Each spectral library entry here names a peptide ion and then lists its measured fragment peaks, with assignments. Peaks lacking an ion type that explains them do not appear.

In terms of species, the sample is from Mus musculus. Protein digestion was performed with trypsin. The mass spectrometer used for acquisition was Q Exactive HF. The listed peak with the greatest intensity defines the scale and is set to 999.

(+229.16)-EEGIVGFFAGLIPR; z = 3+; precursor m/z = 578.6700
peak 102.0556 / 16 = immonium E
peak 112.0874 / 20 = immonium R-NH3
peak 120.0812 / 999 = immonium F
peak 158.0930 / 23 = y1-NH3
peak 175.1193 / 111 = y1
peak 191.1186 / 21 = FA-CO internal
peak 219.1126 / 24 = FA internal
peak 230.1705 / 181 = cleaved tag
peak 242.1504 / 43 = AGL internal
peak 255.1455 / 169 = y2-NH3
peak 272.1719 / 131 = y2
peak 276.1346 / 49 = FAG internal
peak 331.2177 / 16 = a1
peak 359.2133 / 70 = b1
peak 385.2563 / 54 = y3
peak 488.2560 / 84 = b2
peak 498.3396 / 46 = y4
peak 517.2827 / 15 = a3
peak 545.2778 / 380 = b3
peak 555.3627 / 238 = y5
peak 626.4001 / 226 = y6
peak 630.3672 / 191 = a4
peak 640.3488 / 14 = b4-H2O
peak 658.3619 / 368 = b4
peak 729.4342 / 16 = a5
peak 757.4306 / 131 = b5
peak 773.4709 / 101 = y7
peak 814.4528 / 327 = b6
peak 933.5250 / 57 = a7
peak 961.5203 / 64 = b7
peak 977.5562 / 64 = y9
Estimated confidence: fairly confident

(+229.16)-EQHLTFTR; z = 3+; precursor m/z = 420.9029
peak 101.0717 / 31 = immonium Q
peak 102.0556 / 20 = immonium E
peak 110.0719 / 999 = immonium H
peak 112.0875 / 38 = immonium R-NH3
peak 120.0813 / 90 = immonium F
peak 158.0927 / 82 = y1-NH3
peak 175.1193 / 209 = y1
peak 221.1288 / 112 = TF-CO internal
peak 230.1706 / 391 = cleaved tag
peak 249.1236 / 69 = TF internal
peak 251.1512 / 18 = HL internal
peak 259.1407 / 112 = y2-NH3
peak 276.1677 / 42 = y2
peak 312.6694 / 41 = b3^2+
peak 331.2185 / 116 = a1
peak 359.2132 / 357 = b1
peak 406.2099 / 28 = y3-NH3
peak 423.2351 / 57 = y3
peak 459.2776 / 167 = a2
peak 480.2567 / 51 = QHLT internal
peak 487.2726 / 476 = b2
peak 524.2838 / 242 = y4
peak 596.3364 / 70 = a3
peak 619.3594 / 23 = y5-H2O
peak 624.3322 / 85 = b3
peak 637.3680 / 93 = y5
Estimated confidence: confident

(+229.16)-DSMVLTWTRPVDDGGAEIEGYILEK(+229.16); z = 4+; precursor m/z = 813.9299
peak 102.0556 / 219 = immonium E
peak 136.0760 / 888 = immonium Y
peak 159.0921 / 72 = immonium W
peak 187.0716 / 54 = EG internal
peak 193.0973 / 65 = GY-CO internal
peak 197.1288 / 71 = PV internal
peak 201.0873 / 137 = AE internal
peak 215.1395 / 115 = LT internal
peak 221.0927 / 50 = GY internal
peak 230.1706 / 371 = cleaved tag
peak 243.1342 / 100 = EI internal
peak 300.1561 / 67 = IEG internal
peak 345.1978 / 161 = b1
peak 376.2762 / 689 = y1
peak 432.2298 / 84 = b2
peak 487.3094 / 100 = y2-H2O
peak 505.3193 / 859 = y2
peak 563.2709 / 226 = b3
peak 618.4037 / 999 = y3
peak 660.3541 / 137 = b9^2+
peak 662.3396 / 251 = b4
peak 731.4881 / 354 = y4
peak 775.4236 / 158 = b5
peak 815.9290 / 274 = b12^2+
peak 858.4598 / 48 = b6-H2O
peak 873.4418 / 399 = b13^2+
peak 876.4698 / 104 = b6
peak 894.5528 / 65 = y5
peak 901.9498 / 66 = b14^2+
peak 921.4527 / 44 = b15-H2O^2+
peak 930.4639 / 406 = b15^2+
peak 951.5737 / 158 = y6
peak 965.9822 / 321 = b16^2+
peak 1021.4943 / 48 = b17-H2O^2+
peak 1030.5037 / 848 = b17^2+
peak 1080.6211 / 66 = y7
peak 1087.0482 / 72 = b18^2+
peak 1151.5702 / 100 = b19^2+
peak 1180.0796 / 201 = b20^2+
peak 1304.7251 / 43 = y9-H2O
Estimated confidence: confident